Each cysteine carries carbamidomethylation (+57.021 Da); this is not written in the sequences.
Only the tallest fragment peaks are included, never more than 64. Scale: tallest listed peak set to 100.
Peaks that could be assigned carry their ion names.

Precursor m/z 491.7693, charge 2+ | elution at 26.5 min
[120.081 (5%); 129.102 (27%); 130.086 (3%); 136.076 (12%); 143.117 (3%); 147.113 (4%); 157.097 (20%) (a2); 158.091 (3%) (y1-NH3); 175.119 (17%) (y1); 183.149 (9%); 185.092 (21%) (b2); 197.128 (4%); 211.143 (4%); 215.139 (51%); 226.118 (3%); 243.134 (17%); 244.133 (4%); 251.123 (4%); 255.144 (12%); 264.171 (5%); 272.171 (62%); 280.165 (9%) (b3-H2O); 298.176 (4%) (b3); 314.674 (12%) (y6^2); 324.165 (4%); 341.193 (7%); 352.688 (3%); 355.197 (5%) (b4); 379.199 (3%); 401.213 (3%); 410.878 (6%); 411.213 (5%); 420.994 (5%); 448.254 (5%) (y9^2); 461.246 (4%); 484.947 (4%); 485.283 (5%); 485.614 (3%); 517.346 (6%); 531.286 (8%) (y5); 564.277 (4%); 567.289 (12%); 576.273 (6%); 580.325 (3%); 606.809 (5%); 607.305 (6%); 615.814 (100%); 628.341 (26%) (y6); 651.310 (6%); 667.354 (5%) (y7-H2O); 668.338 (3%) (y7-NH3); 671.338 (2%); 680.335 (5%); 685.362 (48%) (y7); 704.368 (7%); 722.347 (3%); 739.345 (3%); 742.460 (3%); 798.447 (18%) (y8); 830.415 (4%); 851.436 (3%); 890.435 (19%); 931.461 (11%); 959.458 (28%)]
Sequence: SPLGPPSATR (0.99)
Mods: none
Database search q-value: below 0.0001
Source protein: Si:ch211-183d21.1 (si:ch211-183d21.1, A0A8P4G4I0)
Position in protein: 496-505
Protein's organism: Dicentrarchus labrax
Measured neutral mass: 981.524 Da

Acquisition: Origin (species): Dicentrarchus labrax. Recorded for this sample: material: blood serum. Cleaved with trypsin. Spectrometer: Orbitrap Exploris 480.